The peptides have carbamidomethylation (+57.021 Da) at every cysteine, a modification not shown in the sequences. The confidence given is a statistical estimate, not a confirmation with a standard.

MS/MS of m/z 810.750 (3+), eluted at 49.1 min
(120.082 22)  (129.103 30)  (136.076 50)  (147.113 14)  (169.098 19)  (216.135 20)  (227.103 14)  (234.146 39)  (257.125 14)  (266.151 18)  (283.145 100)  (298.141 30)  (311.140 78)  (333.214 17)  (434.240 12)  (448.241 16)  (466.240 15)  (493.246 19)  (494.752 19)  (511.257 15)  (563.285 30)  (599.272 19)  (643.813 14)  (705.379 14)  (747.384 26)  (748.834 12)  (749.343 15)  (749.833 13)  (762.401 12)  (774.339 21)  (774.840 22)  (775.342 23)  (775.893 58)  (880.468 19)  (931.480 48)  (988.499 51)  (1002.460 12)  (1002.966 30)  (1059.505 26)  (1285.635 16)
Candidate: YFISLQQPPAPAEPESAVDVSKG (prob. 90%)
Elemental formula: C110H168N26O36
Bond coverage: 6 of 22
Protein: E3 ubiquitin-protein ligase RNF25 (RNF25, Q96BH1)
Matched peaks:
283.145 a2
311.140 b2
775.893 y16(2+)
988.499 y10
136.076 imm Y
298.141 internal PAE
563.285 internal PPAPAE
120.082 imm F
216.135 internal SK
169.098 internal PA
494.752 y10(2+)
599.272 internal PESAVD
493.246 b4-H2O
880.468 b7
266.151 internal PPA
1285.635 y13
511.257 b4
227.103 internal EP
257.125 internal QQ
434.240 internal PPAPA
762.401 y8

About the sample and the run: Sample species: Homo sapiens. These are HCD spectra.